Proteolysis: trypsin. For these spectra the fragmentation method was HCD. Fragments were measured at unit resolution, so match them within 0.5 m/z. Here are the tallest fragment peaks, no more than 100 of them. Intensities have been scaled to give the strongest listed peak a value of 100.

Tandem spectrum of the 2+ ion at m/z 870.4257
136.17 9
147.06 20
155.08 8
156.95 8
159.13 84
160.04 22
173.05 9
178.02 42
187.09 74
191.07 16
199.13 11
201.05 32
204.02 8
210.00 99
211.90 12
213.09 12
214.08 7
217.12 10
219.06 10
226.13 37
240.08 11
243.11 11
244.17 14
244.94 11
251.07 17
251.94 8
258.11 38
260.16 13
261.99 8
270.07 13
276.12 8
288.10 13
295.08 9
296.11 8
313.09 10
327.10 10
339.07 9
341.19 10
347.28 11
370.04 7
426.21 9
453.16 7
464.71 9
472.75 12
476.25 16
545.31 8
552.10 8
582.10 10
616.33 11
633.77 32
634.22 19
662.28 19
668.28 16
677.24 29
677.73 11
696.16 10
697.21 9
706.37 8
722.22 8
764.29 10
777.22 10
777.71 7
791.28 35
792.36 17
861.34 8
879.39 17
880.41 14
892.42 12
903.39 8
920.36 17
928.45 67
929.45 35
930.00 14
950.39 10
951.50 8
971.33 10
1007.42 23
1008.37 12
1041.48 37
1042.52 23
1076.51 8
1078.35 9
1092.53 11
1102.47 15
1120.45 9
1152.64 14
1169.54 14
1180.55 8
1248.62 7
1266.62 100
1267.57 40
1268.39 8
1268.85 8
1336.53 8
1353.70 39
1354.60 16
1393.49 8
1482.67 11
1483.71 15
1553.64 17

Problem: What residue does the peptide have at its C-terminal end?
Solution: That is lysine (K).

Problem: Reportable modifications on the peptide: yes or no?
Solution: Yes. To report: carbamidomethylation on E11.

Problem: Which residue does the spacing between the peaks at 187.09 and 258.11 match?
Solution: The gap equals 71.02 and corresponds to alanine (A), which has a residue mass of 71.04.

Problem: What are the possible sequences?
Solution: SVAESPQLHEE(+57.02)ESLK
How sure: fairly high
Not ruled out: none found

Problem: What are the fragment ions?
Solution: 147.06 (y1), 159.13 (a2), 187.09 (b2), 240.08 (b3-H2O), 243.11 (y2-NH3), 258.11 (b3), 260.16 (y2), 347.28 (y3), 370.04 (b4-NH3), 464.71 (y7(2+)), 476.25 (y4), 633.77 (y10(2+)), 662.28 (y5), 791.28 (y6), 792.36 (y6+i), 861.34 (precursor-H2O(2+)), 928.45 (y7), 929.45 (y7+i), 1041.48 (y8), 1042.52 (y8+i), 1078.35 (b10), 1169.54 (y9), 1248.62 (y10-H2O), 1266.62 (y10), 1267.57 (y10+i), 1353.70 (y11), 1354.60 (y11+i), 1393.49 (b12), 1482.67 (y12), 1553.64 (y13)

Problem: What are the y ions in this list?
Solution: y1, y2, y3, y4, y5, y6, y7, y8, y9, y10, y11, y12 and y13.

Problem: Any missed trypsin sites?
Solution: Count: 0.

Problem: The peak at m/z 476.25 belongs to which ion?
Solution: The peak at m/z 476.25 belongs to y4, i.e. the last 4 residues (ESLK), charge 1+.

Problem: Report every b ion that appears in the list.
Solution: b2, b3, b10 and b12.